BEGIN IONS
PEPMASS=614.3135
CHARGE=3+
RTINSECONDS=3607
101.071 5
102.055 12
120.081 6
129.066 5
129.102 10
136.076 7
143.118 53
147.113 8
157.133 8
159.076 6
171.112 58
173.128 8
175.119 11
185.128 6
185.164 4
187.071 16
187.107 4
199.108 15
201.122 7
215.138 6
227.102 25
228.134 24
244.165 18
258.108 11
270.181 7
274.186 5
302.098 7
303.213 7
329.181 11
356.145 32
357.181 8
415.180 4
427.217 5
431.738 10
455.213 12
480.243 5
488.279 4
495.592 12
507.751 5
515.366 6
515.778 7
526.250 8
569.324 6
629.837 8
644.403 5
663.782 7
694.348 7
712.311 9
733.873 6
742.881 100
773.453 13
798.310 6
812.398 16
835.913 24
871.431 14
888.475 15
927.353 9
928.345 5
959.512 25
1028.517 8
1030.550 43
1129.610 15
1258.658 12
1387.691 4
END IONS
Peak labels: 101.071 [internal-AG-CO], 102.055 [immonium E], 129.066 [internal-AG], 129.102 [y1-H2O], 143.118 [a2], 147.113 [y1], 159.076 [internal-GE-CO], 171.112 [b2], 187.071 [internal-GE], 199.108 [internal-EP-CO], 227.102 [internal-EP], 228.134 [b3], 258.108 [internal-AGE], 303.213 [y2], 356.145 [internal-EPE], 455.213 [internal-PEEV], 515.366 [y4], 515.778 [y9++], 526.250 [internal-PEEVA], 629.837 [y11++], 644.403 [y5], 694.348 [y12++], 712.311 [b7], 733.873 [y13-H2O++], 742.881 [y13++], 773.453 [y6], 835.913 [y15++], 871.431 [y16++], 888.475 [y7], 959.512 [y8], 1030.550 [y9], 1129.610 [y10], 1258.658 [y11], 1387.691 [y12]
Peptide: VAGEPEEVAADEELVRK, 99%
Elemental formula: C78H129N21O30 | Calculated mass: 1839.9214 Da | Error: -1.5 ppm | Backbone bonds with an ion: 15 of 16 | Order taken from the database: L14-V15

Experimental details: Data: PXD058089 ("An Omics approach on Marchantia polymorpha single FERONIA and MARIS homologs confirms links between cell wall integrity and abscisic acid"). The biological source of the sample is Marchantia polymorpha. The sample: run type: fraction series; material: thallus with rhizoids; pooled conditions: Tak-1, Tak-2, Mpfer-1, Mpmri-1; extract: strong cation exchange fractionation; fraction: SCX fraction 6. Protein cleavage by trypsin. Spectra were acquired by HCD fragmentation; the instrument was Q Exactive Plus.